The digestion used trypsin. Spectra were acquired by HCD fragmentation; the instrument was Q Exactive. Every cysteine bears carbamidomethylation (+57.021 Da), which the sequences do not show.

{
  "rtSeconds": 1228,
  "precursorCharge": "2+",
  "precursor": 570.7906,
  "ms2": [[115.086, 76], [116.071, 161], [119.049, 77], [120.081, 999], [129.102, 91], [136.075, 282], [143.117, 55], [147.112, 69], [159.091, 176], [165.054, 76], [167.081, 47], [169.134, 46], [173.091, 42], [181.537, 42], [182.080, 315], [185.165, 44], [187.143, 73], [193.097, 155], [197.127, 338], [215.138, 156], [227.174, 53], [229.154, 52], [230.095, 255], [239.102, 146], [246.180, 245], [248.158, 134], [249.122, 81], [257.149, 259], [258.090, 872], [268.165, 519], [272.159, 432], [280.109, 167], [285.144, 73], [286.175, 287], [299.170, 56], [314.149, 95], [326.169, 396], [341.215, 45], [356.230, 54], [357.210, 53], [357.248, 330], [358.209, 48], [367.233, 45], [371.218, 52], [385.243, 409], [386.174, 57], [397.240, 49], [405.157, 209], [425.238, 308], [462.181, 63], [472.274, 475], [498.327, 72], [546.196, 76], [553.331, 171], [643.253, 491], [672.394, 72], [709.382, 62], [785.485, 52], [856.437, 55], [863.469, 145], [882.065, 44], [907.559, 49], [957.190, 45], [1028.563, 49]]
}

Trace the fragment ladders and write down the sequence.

Taking the precursor at m/z 570.7906 with its charge of 2+, we get a neutral mass of 1139.567 Da.

y series (read from the C-terminus; start 19.018, water plus a proton):
y1 182.080: +163.062 = Y
y2 239.102: +57.022 = G
y3 386.174: +147.072 = F
y4 546.196: +160.022 = C(+57.02)
y5 643.253: +97.057 = P
Gap between the last y ion and the whole peptide (MH+): 497.32 = an unresolved gap

b fragments, read from the N-terminus, starting with one proton (1.007):
b2 215.138: +214.131 = a gap (could be L/I + T, in either order)
b3 286.175: +71.037 = A
b4 385.243: +99.068 = V
b5 498.327: +113.084 = L/I

Together the steps give <gap 214.131>AVLPCFGY, with each open stretch written as its mass. Leu and Ile weigh the same, so both are written L.

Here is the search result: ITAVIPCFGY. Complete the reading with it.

- IT: calculated 214.132, observed 214.131
Total: 1139.569 Da calculated, 1139.567 Da from the precursor.

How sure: 0.99
Ions assigned: 120.081 imm F; 136.075 imm Y; 182.080 y1; 187.143 a2; 197.127 b2-H2O; 215.138 b2; 239.102 y2; 268.165 b3-H2O; 272.159 int. TAV; 286.175 b3; 357.248 a4; 367.233 b4-H2O; 385.243 b4; 386.174 y3; 405.157 int. PCF; 462.181 int. PCFG; 498.327 b5; 546.196 y4; 643.253 y5